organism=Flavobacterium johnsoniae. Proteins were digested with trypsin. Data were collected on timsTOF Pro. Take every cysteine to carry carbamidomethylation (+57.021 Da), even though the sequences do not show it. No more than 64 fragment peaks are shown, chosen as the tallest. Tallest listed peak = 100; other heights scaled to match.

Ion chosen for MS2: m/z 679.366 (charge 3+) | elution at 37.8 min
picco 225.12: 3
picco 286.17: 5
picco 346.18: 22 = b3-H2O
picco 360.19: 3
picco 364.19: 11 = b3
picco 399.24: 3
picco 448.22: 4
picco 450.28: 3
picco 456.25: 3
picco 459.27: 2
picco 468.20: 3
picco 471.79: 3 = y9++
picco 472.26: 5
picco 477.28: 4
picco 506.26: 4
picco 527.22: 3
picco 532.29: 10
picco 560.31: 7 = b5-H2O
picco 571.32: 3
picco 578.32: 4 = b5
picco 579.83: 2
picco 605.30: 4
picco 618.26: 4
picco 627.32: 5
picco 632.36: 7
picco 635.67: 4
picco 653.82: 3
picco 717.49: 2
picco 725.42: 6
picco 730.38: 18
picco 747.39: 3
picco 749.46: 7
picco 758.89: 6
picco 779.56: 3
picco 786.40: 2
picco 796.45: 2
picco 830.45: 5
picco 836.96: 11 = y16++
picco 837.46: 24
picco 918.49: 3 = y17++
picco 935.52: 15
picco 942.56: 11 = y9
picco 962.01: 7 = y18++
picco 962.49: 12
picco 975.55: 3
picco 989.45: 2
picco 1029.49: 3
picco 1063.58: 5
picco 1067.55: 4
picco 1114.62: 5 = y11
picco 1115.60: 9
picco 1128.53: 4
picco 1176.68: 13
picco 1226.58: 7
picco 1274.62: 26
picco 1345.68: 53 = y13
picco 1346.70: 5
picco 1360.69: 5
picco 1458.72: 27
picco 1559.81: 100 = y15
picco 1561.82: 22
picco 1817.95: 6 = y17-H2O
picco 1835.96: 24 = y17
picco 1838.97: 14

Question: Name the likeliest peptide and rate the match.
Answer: LSYLTIACGDPEKASIVAK - secure, 99%

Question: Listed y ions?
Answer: y9, y11, y13, y15, y16, y17 and y18.